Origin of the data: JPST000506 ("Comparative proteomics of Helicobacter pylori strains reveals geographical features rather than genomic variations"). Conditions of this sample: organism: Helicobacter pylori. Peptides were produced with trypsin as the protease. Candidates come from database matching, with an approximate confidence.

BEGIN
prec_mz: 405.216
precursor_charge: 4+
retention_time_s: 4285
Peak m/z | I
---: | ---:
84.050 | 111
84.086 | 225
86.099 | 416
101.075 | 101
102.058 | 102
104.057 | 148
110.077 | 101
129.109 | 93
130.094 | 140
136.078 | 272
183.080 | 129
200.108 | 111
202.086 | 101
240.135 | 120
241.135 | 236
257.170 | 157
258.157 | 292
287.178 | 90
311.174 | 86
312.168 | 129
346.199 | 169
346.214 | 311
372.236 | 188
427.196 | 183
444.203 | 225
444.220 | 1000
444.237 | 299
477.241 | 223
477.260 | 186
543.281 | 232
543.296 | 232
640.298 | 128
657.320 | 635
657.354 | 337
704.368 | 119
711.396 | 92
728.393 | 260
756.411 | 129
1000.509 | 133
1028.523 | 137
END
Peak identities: y3 +AQK = 346.214 | y4 +M = 477.241 | y7 +GGL = 704.368 | b2 +TR = 258.157 | b4 +AD = 444.220 | b5 +V = 543.281 | b6 +N = 657.320 | b7 +V = 756.411 | b11 = 1028.523 | b3-NH3 = 312.168 | b4-NH3 = 427.196 | b6-NH3 = 640.298 | Imm-L/I = 86.099
Proposed peptide: TRADVNVASGGLMAQK [99%]
Matched intensity: 47% | Backbone bonds with an ion: 9 of 15 | Residues whose order the peaks leave open: T1-R2, A3-D4, A8-S9, A14-K16